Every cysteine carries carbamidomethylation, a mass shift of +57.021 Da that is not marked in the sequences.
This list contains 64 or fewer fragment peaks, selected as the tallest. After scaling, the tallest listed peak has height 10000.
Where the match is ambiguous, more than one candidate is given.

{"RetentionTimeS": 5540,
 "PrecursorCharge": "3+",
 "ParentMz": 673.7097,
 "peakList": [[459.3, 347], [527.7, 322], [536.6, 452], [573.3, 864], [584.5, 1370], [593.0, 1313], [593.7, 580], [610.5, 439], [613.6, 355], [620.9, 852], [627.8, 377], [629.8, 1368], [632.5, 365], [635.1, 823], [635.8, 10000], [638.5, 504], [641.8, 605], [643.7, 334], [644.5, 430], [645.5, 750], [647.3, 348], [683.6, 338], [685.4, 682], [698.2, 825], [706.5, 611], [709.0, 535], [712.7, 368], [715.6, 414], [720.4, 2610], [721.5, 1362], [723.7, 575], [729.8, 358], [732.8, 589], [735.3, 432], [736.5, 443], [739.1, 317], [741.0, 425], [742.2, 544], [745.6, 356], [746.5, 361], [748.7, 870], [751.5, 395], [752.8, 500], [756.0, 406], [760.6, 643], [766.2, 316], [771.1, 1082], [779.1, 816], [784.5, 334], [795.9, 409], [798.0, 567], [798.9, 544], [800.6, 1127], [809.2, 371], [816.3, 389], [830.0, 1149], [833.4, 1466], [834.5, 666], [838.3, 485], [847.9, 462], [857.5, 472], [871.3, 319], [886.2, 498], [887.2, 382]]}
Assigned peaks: 459.3 y4, 573.3 y5, 635.8 y16^3, 720.4 y6, 721.5 y6 isotope, 833.4 y7, 834.5 y7 isotope, 857.5 b7
Top hit: DPLYRVLNSKIFNLNRG
Confidence in the match: 99%
PTMs: none
Calculated mass: 2018.1061 Da
Precursor mass error: +0.6 ppm
Explained intensity: 36%
Bond coverage: 6 of 16
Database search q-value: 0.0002
Source protein: SH3 domain-containing protein PJ696.02 (SPAPJ696.02, Q9URW6)

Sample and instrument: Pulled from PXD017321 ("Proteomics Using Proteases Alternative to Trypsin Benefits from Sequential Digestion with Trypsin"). The sample was sourced from Schizosaccharomyces pombe OY26. Sample details: strain: oy26; material: whole cell lysate; extract: in-gel digest with AspN. Enzymatic digestion was performed using Asp-N. Instrument: LTQ Orbitrap Elite (fragmentation by CID). Fragment masses are of low resolution, good to about 0.5 m/z.